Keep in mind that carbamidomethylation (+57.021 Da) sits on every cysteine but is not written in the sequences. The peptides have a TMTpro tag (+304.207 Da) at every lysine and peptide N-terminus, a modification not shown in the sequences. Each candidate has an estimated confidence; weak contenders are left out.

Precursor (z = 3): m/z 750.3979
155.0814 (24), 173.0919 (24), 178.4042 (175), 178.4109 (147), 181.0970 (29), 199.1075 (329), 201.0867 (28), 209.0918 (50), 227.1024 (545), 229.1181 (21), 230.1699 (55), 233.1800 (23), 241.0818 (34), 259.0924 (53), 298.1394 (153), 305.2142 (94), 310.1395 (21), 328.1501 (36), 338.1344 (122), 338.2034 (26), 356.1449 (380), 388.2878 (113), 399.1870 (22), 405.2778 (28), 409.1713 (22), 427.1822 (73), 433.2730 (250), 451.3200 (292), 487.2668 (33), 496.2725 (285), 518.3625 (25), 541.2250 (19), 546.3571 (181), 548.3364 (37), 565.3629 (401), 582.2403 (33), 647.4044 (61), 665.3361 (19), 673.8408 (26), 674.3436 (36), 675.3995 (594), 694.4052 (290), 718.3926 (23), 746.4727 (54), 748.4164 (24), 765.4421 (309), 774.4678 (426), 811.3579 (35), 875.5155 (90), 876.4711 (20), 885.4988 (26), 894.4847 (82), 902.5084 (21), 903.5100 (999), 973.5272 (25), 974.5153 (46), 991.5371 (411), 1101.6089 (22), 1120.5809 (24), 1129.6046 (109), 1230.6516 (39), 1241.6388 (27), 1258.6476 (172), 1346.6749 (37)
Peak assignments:
mz,ion
903.51,b5
675.40,b3
227.10,internal-EP
774.47,b4
991.54,y6
565.36,y2
356.14,internal-EPE
199.11,internal-EP-CO
765.44,y4
451.32,y1
694.41,y3
496.27,y6^2
433.27,b1
546.36,b2
1258.65,b8
298.14,internal-PEA
338.13,internal-EPE-H2O
1129.60,b7
305.21,cleaved tag
875.52,a5
894.48,y5
427.18,internal-EPEA
647.40,a3
746.47,a4
259.09,internal-EE
209.09,internal-EP-H2O
974.52,y6-NH3
1230.65,a8
1346.67,y9
548.34,y2-NH3
674.34,y9^2+i
241.08,internal-EE-H2O
487.27,y6-H2O^2
582.24,internal-PEEPE
201.09,internal-EA
405.28,a1
673.84,y9^2
885.50,b5-H2O
973.53,y6-H2O
518.36,a2
1120.58,y7
748.42,y4-NH3
173.09,internal-EA-CO
1101.61,a7
229.12,internal-EV
876.47,y5-H2O
541.23,internal-PEAEN
Sequence: QLEVEPEEPEAENK
Assignment confidence: 99%
Competing matches: -
Molecular formula: C85[13C]14H159N19[15N]4O35
Precursor mass error: -0.1 ppm
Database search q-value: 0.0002
Precursor neutral mass: 2248.172 Da

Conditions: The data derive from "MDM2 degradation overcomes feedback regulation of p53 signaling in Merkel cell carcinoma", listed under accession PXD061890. Taxonomy: Homo sapiens. Proteolytic enzyme: trypsin. The instrument was Orbitrap Fusion Lumos, and the fragmentation method was HCD.